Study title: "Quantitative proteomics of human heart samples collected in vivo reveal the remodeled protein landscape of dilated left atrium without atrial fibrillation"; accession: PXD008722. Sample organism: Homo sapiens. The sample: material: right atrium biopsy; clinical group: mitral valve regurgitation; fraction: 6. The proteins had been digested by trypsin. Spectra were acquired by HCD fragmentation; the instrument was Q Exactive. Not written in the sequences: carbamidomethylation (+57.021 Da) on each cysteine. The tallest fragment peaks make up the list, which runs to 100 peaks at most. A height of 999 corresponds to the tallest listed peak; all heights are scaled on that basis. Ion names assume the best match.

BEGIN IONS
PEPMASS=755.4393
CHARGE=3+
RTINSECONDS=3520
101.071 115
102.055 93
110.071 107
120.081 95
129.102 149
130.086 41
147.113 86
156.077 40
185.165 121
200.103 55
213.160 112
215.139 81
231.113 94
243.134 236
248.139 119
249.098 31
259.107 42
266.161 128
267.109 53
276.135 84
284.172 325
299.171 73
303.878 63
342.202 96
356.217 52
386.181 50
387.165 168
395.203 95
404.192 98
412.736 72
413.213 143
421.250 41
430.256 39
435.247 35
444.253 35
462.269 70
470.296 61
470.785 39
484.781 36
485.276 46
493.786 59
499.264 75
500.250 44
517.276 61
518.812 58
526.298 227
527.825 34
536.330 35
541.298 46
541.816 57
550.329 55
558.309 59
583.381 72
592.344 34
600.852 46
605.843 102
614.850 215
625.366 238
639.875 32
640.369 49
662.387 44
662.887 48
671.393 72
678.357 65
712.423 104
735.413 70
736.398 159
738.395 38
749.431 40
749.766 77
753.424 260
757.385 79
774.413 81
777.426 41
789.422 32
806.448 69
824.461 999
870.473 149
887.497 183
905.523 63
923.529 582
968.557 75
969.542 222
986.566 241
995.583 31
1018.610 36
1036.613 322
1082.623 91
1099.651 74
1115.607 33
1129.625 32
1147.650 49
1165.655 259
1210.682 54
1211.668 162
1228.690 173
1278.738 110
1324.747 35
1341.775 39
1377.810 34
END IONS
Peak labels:
y1	147.113
y2	284.172
y3	413.213
y4	526.298
y5	625.366
y6	753.424
y7	824.461
y7^2	412.736
y8	923.529
y8^2	462.269
y9	1036.613
y9^2	518.812
y10	1165.655
y11	1278.738
y11^2	639.875
y12	1377.810
b2	276.135
b3	404.192
b4	517.276
b6	774.413
b7	887.497
b7^2	444.253
b8	986.566
b8^2	493.786
b9	1099.651
b9^2	550.329
b10	1228.690
b10^2	614.850
b11	1341.775
b11^2	671.393
y1-H2O	129.102
y1-NH3	130.086
y2-H2O	266.161
y3-H2O	395.203
y6-H2O	735.413
y6-NH3	736.398
y7-H2O	806.448
y8-H2O	905.523
y9-H2O	1018.610
y10-H2O	1147.650
b2-NH3	259.107
b3-H2O	386.181
b3-NH3	387.165
b4-H2O	499.264
b4-NH3	500.250
b6-NH3	757.385
b7-NH3	870.473
b7-H2O^2	435.247
b8-H2O	968.557
b8-NH3	969.542
b8-H2O^2	484.781
b8-NH3^2	485.276
b9-NH3	1082.623
b9-NH3^2	541.816
b10-H2O	1210.682
b10-NH3	1211.668
b10-H2O^2	605.843
b11-NH3	1324.747
b11-H2O^2	662.387
a1	101.071
a2	248.139
precursor-H2O^3	749.431
precursor-NH3^3	749.766
internal-IV-CO	185.165
internal-AQ	200.103
internal-IV	213.160
internal-EI-CO	215.139
internal-EI	243.134
internal-EH-H2O	249.098
internal-EH	267.109
internal-VAQ	299.171
internal-EIV	342.202
internal-LEL	356.217
internal-KEIV	470.296
imm. E	102.055
imm. H	110.071
imm. F	120.081
b11-H2O^2+i	662.887
Possible identities: {"QFQLKEIVLELVAQVLEHK": "99%"}
Mods: none
Theoretical neutral mass: 2263.2940 Da
Intensity explained: 90%
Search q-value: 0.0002
From protein: Calsequestrin-2 (CASQ2, O14958)
Protein's organism: Homo sapiens